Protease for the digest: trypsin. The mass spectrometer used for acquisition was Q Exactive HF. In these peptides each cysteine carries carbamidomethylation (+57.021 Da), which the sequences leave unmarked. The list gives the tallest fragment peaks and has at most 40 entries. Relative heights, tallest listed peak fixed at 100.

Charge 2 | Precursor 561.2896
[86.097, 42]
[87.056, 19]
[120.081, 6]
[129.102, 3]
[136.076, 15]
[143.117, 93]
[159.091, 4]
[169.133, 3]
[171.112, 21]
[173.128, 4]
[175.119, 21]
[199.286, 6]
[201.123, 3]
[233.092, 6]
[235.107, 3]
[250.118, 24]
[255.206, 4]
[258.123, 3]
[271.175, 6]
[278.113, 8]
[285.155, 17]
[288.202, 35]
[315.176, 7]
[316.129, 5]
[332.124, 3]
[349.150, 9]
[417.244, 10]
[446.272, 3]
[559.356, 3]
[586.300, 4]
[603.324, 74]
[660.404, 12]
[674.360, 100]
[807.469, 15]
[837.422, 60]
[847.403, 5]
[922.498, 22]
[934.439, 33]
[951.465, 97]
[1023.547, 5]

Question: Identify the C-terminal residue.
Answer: That is arginine (R).

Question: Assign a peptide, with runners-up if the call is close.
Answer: GINYAWELR (prob. 0.99)

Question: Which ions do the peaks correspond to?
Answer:
y5 674.360
y7 951.465
a2 143.117
y4 603.324
y6 837.422
imm L/I 86.097
y2 288.202
y7-NH3 934.439
int(NY-CO) 250.118
y1 175.119
b2 171.112
imm N 87.056
b3 285.155
imm Y 136.076
y3 417.244
int(NYA) 349.150
int(NY) 278.113
y2-NH3 271.175
int(WE) 316.129
imm W 159.091
y4-NH3 586.300
int(AW) 258.123
int(YA) 235.107
Apparently also in the isolation window: VTDFTLTGLR [z=2] - b2 201.123, y4 446.272, y5 559.356, y6 660.404, y7 807.469, y8 922.498, y9 1023.547